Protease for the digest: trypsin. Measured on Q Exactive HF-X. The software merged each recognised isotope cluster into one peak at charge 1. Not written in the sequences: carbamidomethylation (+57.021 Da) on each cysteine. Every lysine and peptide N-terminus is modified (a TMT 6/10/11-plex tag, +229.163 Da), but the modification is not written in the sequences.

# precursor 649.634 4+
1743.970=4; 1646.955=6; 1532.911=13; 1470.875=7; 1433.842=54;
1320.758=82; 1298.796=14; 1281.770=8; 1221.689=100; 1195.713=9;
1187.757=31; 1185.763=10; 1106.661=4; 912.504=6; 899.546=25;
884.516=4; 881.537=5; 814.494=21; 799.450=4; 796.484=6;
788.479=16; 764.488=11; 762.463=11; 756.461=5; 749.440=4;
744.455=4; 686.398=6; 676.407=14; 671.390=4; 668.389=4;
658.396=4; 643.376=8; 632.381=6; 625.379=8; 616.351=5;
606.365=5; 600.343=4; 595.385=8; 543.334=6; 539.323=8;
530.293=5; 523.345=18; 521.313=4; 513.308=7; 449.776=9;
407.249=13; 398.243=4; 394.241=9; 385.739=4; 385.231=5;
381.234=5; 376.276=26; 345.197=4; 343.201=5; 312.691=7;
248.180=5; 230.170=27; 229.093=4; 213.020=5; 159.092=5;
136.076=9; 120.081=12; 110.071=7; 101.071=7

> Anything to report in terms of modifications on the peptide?
No reportable modification.

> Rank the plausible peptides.
KEYGGLDVLVNNAGIAFK
How sure: 99%

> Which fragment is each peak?
| m/z | ion |
|---|---|
| 376.276 | y1+ |
| 523.345 | y2+ |
| 764.488 | y5+ |
| 1106.661 | b6+ |
| 1221.689 | b7+ |
| 1320.758 | b8+ |
| 1433.842 | b9+ |
| 1532.911 | b10+ |
| 1646.955 | b11+ |
| 1743.970 | b12-NH3+ |
| 229.093 | internal NN |
| 120.081 | immonium F |
| 136.076 | immonium Y |
| 230.170 | tag ion |

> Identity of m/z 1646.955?
Peak m/z 1646.955 -> b11+: the first 11 residues (KEYGGLDVLVN), charge 1+.